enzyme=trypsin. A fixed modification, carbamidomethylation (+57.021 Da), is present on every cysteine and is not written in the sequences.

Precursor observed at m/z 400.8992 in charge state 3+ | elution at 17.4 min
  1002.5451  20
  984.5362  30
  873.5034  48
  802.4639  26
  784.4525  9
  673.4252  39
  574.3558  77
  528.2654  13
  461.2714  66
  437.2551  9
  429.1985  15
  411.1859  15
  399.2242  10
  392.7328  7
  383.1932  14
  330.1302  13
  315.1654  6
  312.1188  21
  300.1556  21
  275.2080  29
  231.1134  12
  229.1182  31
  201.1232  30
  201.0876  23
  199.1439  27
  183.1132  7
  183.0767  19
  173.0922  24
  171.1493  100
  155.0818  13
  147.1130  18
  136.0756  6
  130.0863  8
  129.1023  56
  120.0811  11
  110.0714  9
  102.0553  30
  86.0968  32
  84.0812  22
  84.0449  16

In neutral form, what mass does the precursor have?
Take the m/z, subtract 1.00728, multiply what remains by 3, and you get 1199.676 Da.

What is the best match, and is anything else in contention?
{"VVEAEVLGEKK": "99%"}

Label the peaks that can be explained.
147.11 y1, 275.21 y2, 461.27 y4, 574.36 y5, 673.43 y6, 802.46 y7, 873.50 y8, 437.26 y8^2, 1002.55 y9, 199.14 b2, 399.22 b4, 528.27 b5, 129.10 y1-H2O, 130.09 y1-NH3, 784.45 y7-H2O, 392.73 y7-H2O^2, 984.54 y9-H2O, 171.15 a2, 173.09 int(EA-CO), 183.08 int(EA-H2O), 201.09 int(EA), 201.12 int(VE-CO), 229.12 int(VE), 300.16 int(VEA), 312.12 int(EAE-H2O), 315.17 int(GEK), 330.13 int(EAE), 429.20 int(VEAE), 84.04 imm. E-H2O, 84.08 imm. K-NH3, 86.10 imm. L/I, 102.06 imm. E

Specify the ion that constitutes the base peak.
The signal at m/z 171.1493 corresponds to a2, namely the first 2 residues (VV), charge 1+, minus CO.

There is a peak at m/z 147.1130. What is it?
You are looking at y1 at m/z 147.1130, which corresponds to the last residue (K), charge 1+.

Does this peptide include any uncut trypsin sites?
The enzyme failed to cut after K10, giving a count of 1.

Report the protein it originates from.
TPR repeat-containing protein (SMACR_07281, A0A8S8ZLY3), residues 196 to 206.